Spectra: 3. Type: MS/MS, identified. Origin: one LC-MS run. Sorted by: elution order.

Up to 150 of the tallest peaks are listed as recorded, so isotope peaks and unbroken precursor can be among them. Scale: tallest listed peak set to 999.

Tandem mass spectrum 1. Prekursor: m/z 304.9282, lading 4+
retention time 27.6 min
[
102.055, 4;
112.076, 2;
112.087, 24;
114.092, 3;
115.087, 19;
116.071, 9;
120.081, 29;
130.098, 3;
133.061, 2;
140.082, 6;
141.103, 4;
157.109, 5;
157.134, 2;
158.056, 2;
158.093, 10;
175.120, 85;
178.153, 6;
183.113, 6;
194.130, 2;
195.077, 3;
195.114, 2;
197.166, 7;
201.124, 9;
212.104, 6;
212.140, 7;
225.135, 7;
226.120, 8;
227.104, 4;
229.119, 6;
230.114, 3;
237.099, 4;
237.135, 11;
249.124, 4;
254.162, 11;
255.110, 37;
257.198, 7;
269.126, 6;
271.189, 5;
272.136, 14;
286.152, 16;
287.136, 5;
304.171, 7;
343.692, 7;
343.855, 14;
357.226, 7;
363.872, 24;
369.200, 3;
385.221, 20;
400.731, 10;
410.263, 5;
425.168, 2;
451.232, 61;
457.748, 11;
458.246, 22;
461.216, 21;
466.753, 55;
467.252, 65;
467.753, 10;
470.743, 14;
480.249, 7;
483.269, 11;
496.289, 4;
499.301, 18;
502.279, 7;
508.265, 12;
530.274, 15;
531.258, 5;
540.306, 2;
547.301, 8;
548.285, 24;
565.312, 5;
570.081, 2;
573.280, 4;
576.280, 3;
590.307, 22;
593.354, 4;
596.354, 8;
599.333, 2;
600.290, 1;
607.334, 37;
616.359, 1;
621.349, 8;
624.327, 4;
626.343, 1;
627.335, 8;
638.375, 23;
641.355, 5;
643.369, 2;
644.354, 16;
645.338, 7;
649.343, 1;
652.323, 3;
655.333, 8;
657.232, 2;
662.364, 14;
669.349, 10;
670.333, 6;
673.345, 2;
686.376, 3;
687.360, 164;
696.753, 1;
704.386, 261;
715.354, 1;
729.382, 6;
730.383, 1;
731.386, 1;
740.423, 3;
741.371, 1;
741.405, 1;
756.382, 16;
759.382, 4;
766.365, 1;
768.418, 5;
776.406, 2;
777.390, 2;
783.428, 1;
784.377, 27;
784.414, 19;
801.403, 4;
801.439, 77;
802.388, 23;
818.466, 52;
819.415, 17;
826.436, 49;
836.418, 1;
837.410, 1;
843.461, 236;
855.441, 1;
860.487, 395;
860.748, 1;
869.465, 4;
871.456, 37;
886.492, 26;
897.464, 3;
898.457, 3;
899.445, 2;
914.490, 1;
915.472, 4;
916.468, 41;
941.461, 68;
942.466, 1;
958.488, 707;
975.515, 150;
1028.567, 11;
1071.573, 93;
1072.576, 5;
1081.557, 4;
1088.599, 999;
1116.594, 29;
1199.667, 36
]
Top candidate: KLDRPRFER
Conf.: 99%
Formula: C53H89N19O14
Precursor error: +0.0 ppm
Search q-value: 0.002
Measured neutral mass: 1215.684 Da
Order taken from the database: F7-E8
Interpreted peaks: y8 (1088.599), y7-NH3 (958.488), y6 (860.487), y5 (704.386), y6-NH3 (843.461), y5-NH3 (687.360), y7 (975.515), y8-NH3 (1071.573), y1 (175.120), y3 (451.232), y4 (607.334), imm. F (120.081), imm. R-NH3 (112.087), y4-NH3 (590.307), internal LDR (385.221), y2-H2O (286.152), internal PRFE (530.274), internal DR (272.136), internal RP (254.162), y1-NH3 (158.093), internal LD-CO (201.124), y3++ (226.120), y5-H2O++ (343.692), internal LD (229.119), internal RPR (410.263), y8-NH3 isotope (1072.576), y2-NH3 (287.136), y1-H2O (157.109), b4-NH3 (496.289), imm. E (102.055), y5-H2O (686.376)

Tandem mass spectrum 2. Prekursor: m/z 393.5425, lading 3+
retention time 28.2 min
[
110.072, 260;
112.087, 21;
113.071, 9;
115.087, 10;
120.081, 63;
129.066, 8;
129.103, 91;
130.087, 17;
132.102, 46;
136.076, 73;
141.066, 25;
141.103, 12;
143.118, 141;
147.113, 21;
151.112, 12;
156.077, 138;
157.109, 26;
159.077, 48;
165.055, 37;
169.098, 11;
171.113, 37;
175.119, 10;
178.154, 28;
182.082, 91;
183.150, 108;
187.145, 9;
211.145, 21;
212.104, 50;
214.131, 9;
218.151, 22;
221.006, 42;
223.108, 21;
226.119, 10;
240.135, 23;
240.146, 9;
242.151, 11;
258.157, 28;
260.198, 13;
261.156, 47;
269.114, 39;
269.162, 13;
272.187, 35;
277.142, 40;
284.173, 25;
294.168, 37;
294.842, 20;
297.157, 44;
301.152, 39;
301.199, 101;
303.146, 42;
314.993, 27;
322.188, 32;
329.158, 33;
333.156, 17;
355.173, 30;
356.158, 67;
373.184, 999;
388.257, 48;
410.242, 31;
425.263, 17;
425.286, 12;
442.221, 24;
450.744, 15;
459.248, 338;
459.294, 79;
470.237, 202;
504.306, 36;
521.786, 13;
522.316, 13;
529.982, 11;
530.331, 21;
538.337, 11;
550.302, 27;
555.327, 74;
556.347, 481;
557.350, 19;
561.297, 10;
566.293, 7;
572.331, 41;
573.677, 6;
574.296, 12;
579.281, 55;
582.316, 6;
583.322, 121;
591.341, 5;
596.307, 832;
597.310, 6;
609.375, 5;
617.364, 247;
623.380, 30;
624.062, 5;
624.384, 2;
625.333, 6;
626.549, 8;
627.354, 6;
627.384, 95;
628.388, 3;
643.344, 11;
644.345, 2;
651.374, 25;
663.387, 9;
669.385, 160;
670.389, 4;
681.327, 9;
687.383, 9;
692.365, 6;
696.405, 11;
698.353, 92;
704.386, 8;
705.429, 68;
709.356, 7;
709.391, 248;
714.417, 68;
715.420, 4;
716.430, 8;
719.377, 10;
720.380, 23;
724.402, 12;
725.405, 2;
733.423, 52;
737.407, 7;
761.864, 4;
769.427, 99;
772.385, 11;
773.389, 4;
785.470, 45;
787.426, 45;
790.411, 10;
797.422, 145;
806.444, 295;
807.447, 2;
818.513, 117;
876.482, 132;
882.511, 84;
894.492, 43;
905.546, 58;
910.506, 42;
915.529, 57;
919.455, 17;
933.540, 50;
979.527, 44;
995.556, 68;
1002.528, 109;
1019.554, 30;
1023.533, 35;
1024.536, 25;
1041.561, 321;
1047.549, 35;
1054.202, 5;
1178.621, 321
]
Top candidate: RTDPLHRFH
Conf.: 99%
Formula: C52H79N19O13
Precursor error: -4.1 ppm
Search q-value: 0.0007
Source protein: Protein FAM199X (FAM199X, Q6PEV8)
Residues: 55-63
Measured neutral mass: 1177.606 Da
Order taken from the database: R1-T2
Interpreted peaks: b3 (373.184), y4 (596.307), y3 (459.248), precursor (1178.621), y6 (806.444), imm. H (110.072), y5 (709.391), b4 (470.237), y1 (156.077), b7 (876.482), b5 (583.322), internal PL-CO (183.150), a5 (555.327), b3-NH3 (356.158), imm. F (120.081), y4-NH3 (579.281), y2 (303.146), internal HR (294.168), internal PLHR (504.306), b3-H2O (355.173), b2 (258.157), internal PLHRF (651.374), y3-NH3 (442.221), b6 (720.380), imm. R-NH3 (112.087), internal PL (211.145), b2-H2O (240.146), b5-NH3 (566.293), y5-NH3 (692.365), y4 isotope (597.310), y6 isotope (807.447)

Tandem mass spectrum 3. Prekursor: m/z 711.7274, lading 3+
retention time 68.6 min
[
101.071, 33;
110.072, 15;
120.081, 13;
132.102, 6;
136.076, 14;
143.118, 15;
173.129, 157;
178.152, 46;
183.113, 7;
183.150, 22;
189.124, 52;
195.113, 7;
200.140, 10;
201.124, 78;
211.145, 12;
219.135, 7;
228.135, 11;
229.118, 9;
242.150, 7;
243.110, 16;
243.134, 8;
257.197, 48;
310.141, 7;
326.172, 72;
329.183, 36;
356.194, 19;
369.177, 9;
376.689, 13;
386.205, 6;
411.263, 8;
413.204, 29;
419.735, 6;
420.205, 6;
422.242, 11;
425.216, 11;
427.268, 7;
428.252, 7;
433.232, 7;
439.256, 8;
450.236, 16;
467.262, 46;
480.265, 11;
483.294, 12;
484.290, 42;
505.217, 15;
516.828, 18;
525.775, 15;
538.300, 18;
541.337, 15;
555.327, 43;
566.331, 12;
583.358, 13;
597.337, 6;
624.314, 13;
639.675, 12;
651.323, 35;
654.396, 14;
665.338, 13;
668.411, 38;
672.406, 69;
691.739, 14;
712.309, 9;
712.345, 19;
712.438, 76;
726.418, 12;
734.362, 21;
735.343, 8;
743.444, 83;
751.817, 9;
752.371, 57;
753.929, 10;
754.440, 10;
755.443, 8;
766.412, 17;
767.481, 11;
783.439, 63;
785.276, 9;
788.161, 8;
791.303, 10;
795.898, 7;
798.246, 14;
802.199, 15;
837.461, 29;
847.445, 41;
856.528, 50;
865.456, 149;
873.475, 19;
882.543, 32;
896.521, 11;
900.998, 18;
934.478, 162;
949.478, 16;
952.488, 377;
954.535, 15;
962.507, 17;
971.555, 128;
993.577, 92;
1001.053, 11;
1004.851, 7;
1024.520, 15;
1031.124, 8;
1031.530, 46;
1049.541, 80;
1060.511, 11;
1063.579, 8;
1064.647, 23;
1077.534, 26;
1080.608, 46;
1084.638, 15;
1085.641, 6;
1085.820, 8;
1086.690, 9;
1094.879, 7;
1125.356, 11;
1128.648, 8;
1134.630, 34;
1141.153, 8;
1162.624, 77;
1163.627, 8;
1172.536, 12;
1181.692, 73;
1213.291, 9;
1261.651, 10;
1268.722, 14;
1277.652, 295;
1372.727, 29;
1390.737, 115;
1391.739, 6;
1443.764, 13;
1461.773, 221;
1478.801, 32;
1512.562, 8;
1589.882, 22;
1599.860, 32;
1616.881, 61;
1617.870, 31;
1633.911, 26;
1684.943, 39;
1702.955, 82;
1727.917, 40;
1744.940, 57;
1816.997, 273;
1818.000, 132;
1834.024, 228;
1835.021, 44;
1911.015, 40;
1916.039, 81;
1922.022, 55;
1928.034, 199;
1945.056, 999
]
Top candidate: SIQGQHTISPLDLAKLNQVA
Conf.: 99%
Formula: C93H157N27O30
Precursor error: +0.7 ppm
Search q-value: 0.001
Source protein: Poly(rC)-binding protein 1 (PCBP1, Q15365)
Residues: 223-242
Measured neutral mass: 2132.160 Da
Order taken from the database: S1-I2, Q5-H6, V19-A20
Interpreted peaks: b18 (1945.056), b9 (952.488), b12 (1277.652), b17 (1816.997), b14 (1461.773), b18-NH3 (1928.034), b9-H2O (934.478), a2 (173.129), b8 (865.456), b17 isotope (1818.000), y9 (971.555), b13 (1390.737), y7 (743.444), b16 (1702.955), y18-NH3 (1916.039), b10 (1049.541), b2 (201.124), b11 (1162.624), y11 (1181.692), internal PLD (326.172), y6 (672.406), b7 (752.371), y2 (189.124), y8 (856.528), b10-H2O (1031.530), internal KLNQ (484.290), b8-H2O (847.445), b16-H2O (1684.943), b3 (329.183), b6 (651.323), a11 (1134.630), imm. Q (101.071), b13-H2O (1372.727), internal SPLD (413.204), a8 (837.461), internal PL-CO (183.150), b15 (1589.882), b7-H2O (734.362), internal LNQ (356.194), internal NQ (243.110), y9-NH3 (954.535), y10 (1084.638), imm. H (110.072), y12 (1268.722), b14-H2O (1443.764), b7++ (376.689), y7-NH3 (726.418), internal PL (211.145), internal LN (228.135), internal AK (200.140), internal LD (229.118), b4-NH3 (369.177), b11 isotope (1163.627), b7-NH3 (735.343), internal PLDL (439.256), internal ISPL (411.263), internal AKLN (427.268), internal DLAK (428.252), b2-H2O (183.113), b8++ (433.232), internal IQ (242.150), b4 (386.205), y10 isotope (1085.641), b13 isotope (1391.739)

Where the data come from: Taxonomy: Homo sapiens. Experimental condition: strain: ECN90 beta-cell line; material: pancreatic beta cells; treatment: interferon-alpha; fraction: odd HPLC fractions pool. Note that the peptides were measured with no protease digestion. Data were collected on Q Exactive HF.